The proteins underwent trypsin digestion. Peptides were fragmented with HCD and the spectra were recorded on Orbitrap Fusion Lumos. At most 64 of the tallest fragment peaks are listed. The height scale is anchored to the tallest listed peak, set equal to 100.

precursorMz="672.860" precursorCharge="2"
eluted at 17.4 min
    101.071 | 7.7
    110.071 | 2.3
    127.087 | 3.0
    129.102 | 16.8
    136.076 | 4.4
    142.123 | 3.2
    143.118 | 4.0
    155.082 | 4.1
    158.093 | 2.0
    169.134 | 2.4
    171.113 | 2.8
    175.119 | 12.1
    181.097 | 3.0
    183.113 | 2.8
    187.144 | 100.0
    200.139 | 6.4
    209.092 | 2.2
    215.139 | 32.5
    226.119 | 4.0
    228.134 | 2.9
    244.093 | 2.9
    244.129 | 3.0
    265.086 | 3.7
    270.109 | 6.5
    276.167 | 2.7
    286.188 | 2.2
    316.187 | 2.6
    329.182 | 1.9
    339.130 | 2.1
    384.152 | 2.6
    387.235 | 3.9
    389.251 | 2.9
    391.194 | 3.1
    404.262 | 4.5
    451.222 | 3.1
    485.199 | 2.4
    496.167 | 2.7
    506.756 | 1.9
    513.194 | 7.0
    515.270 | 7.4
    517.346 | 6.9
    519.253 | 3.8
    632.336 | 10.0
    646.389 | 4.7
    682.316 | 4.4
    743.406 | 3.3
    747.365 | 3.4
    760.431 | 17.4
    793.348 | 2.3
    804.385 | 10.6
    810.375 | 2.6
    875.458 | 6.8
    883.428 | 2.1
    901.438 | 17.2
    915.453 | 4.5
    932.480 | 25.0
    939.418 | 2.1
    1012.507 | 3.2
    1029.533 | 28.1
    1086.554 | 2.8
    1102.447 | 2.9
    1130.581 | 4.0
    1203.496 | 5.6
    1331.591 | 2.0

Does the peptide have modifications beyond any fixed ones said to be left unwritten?
Negative.

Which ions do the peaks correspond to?
187.144  a2
215.139  b2
1029.533  y9
932.480  y8
760.431  y6
129.102  y1-H2O
515.270  y9^2
513.194  int(PGDNE)
517.346  y4
875.458  y7
270.109  int(PGD)
646.389  y5
404.262  y3
915.453  y8-NH3
155.082  int(PG)
1130.581  y10
387.235  y3-NH3
743.406  y6-NH3
1012.507  y9-NH3
127.087  int(PG-CO)
244.093  int(NE)
316.187  b3
384.152  int(PGDN)
286.188  y2-NH3
506.756  y9-NH3^2

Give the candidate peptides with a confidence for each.
TLTPGDNEITRK (99%)

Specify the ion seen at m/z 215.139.
That peak, m/z 215.139, is b2: the first 2 residues (TL), charge 1+.

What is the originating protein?
Cryptocyanin (O3P69_003805, A0AAW0UDB6), residues 537 to 548 (shared; other genes: 2).